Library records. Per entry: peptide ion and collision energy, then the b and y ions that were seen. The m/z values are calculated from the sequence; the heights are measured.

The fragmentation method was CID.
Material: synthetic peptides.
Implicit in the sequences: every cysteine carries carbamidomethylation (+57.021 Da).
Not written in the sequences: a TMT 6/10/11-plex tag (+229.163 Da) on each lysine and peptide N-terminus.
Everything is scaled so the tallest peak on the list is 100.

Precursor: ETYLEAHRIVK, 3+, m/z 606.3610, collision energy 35
359.213 6 b1
372.768 4 y4++
376.276 17 y1
441.298 4 y5++
460.260 5 b2
475.344 14 y2
476.816 100 y6++
537.277 5 b7++
541.338 5 y7++
588.428 26 y3
597.880 11 y8++
615.327 9 b8++
623.324 5 b3
671.869 6 b9++
679.411 8 y9++
721.404 9 b10++
729.935 31 y10++
736.408 10 b4
744.529 3 y4
865.450 37 b5
936.488 13 b6
952.625 1 y6
1073.547 2 b7

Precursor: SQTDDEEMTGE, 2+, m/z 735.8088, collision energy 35
306.130 37 y3
437.170 22 y4
445.261 4 b2
546.308 7 b3
566.213 15 y5
661.335 11 b4
695.255 33 y6
776.362 7 b5
810.282 4 y7
905.405 33 b6
1026.357 4 y9
1034.448 96 b7
1165.488 100 b8
1266.536 22 b9
1323.557 4 b10

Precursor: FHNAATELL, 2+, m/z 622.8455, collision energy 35
245.186 3 y2
350.192 8 b4++
377.239 2 b1
385.711 12 b5++
436.235 11 b6++
475.276 2 y4
500.756 100 b7++
514.298 4 b2
546.313 1 y5
557.298 67 b8++
628.340 2 b3
699.378 7 b4
770.415 16 b5
871.462 6 b6
1000.505 6 b7

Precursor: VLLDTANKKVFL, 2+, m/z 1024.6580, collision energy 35
329.239 11 b1
442.323 15 b2
555.407 15 b3
639.421 3 y7++
657.413 6 b8++
670.434 37 b4
689.945 62 y8++
735.497 13 y4
747.458 10 y9++
771.481 11 b5
804.000 12 y10++
836.042 82 b9++
842.518 10 b6
860.542 28 y11++
885.576 83 b10++
956.561 9 b7
959.111 100 b11++
1092.755 12 y5
1206.797 7 y6
1277.835 3 y7
1313.819 5 b8
1378.882 32 y8
1493.909 18 y9
1606.993 8 y10
1720.077 15 y11

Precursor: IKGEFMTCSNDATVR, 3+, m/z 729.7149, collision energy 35
274.187 1 y2
343.254 6 b1
350.760 4 b2++
375.235 2 y3
379.270 2 b3++
443.792 33 b4++
446.272 38 y4
517.326 25 b5++
561.299 6 y5
577.750 4 y10++
582.846 28 b6++
633.370 14 b7++
651.284 4 y11++
675.342 11 y6
700.512 13 b2
713.385 15 b8++
715.806 25 y12++
744.316 1 y13++
756.901 6 b9++
757.534 5 b3
762.374 12 y7
813.923 5 b10++
871.436 100 b11++
886.576 5 b4
906.955 8 b12++
922.405 22 y8
957.479 12 b13++
1007.013 12 b14++
1023.452 15 y9
1033.645 2 b5
1154.493 8 y10
1164.685 4 b6
1265.733 1 b7
1301.561 15 y11
1487.625 2 y13

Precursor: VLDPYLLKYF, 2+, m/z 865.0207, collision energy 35
329.150 10 y2
442.323 9 b2
557.350 100 b3
586.849 21 y7++
644.363 2 y8++
686.407 9 y3
700.905 60 y9++
782.481 28 b9++
799.492 7 y4
817.466 3 b5
912.576 4 y5
930.550 5 b6
1043.634 4 b7
1075.639 2 y6
1172.692 90 y7
1287.719 7 y8
1400.803 8 y9

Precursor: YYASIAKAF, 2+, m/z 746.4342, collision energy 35
393.234 24 b1
550.321 1 y8++
556.297 26 b2
594.381 18 y3
627.334 29 b3
628.376 100 b7++
663.895 66 b8++
665.418 36 y4
714.366 28 b4
778.502 13 y5
827.450 14 b5
865.534 30 y6
898.487 15 b6
936.572 31 y7
1099.635 43 y8